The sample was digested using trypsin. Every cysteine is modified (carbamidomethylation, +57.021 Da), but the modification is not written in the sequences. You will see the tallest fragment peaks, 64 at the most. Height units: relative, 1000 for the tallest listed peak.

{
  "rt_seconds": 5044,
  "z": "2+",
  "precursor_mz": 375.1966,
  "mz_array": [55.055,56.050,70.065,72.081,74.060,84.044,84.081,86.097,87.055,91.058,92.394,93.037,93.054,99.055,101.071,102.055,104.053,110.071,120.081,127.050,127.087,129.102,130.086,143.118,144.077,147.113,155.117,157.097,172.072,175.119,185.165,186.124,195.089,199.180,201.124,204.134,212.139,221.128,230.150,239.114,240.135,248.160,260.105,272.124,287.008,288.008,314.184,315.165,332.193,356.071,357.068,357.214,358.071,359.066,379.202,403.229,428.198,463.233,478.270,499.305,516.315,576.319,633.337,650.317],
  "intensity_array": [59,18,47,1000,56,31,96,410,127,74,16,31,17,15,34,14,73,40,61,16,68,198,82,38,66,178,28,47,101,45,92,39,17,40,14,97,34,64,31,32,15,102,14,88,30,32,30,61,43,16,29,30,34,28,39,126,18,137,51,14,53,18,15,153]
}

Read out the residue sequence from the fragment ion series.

Neutral precursor mass: 748.379 Da, from m/z 375.1966 at charge 2+.

Here is the y series, read from the C-terminus and starting from water plus a proton (19.018):
y1 147.113: +128.095 = K
y2 248.160: +101.047 = T
y3 379.202: +131.042 = M
y4 478.270: +99.068 = V
y6 650.317: +172.047 = possibly D + G (order not shown)
What is left from the last y ion to MH+: 99.07 = V

For the b series, read from the N-terminus and start from a proton (1.007):
b? 157.097: +156.090 = possibly R, or G + V (order not shown)
b? 272.124: +115.027 = D

Joining the ladders at b 157.097 and y 650.317: 57.02 = G

Peptide match VGDVMTK; calc. mass 748.379 Da.

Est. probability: 0.99
Marked peaks: imm. V (72.081) | a2 (129.102) | y1 (147.113) | y6 (650.317) | y2 (248.160) | imm. K-17 (84.081) | b3 (272.124) | y1-17 (130.086) | imm. M (104.053) | imm. T (74.060) | y4 (478.270) | b2 (157.097) | y3 (379.202) | y2-18 (230.150)